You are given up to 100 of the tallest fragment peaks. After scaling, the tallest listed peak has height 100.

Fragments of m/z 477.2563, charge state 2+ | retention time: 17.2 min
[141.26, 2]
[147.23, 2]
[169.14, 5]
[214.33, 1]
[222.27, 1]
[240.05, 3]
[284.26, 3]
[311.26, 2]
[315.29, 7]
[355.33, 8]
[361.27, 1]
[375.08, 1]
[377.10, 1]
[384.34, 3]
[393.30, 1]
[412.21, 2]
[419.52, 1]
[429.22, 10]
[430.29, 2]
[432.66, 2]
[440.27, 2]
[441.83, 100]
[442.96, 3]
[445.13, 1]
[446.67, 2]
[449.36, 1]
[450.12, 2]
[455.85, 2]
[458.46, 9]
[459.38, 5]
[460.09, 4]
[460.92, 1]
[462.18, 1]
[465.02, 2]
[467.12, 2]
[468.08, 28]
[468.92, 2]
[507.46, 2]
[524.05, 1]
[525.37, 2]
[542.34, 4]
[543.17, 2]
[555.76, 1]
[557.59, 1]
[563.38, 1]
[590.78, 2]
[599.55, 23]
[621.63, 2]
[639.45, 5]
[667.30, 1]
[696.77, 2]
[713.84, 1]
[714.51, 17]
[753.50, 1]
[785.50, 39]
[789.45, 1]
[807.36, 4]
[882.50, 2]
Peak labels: y3 = 315.29, y4 = 429.22, y5 = 542.34, y6 = 599.55, y7 = 714.51, y8 = 785.50, y9^2+ = 441.83, b2 = 169.14, b3 = 240.05, b4 = 355.33, b7 = 639.45, b9 = 807.36, b6-H2O = 507.46, precursor-H2O^2+ = 468.08, y4 13C = 430.29
Suggested sequence: APADGINPAK [99%]
Mods: none | Calculated monoisotopic mass: 952.4978 Da | Explained intensity: 75% | Precursor neutral mass: 952.498 Da | Order taken from the database: P8-A9

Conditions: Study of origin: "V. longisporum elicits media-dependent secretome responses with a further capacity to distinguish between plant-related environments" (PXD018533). Biological source: Verticillium longisporum. Experimental condition: strain: Vl43; material: culture supernatant (exoproteome); medium: simulated xylem medium; time: 4 days in test medium after 4 days pre-culture. Protein digestion was performed with trypsin. Tandem mass spectra were obtained on LTQ Orbitrap Velos by means of CID fragmentation. The fragment scans are low resolution (about ±0.5 m/z).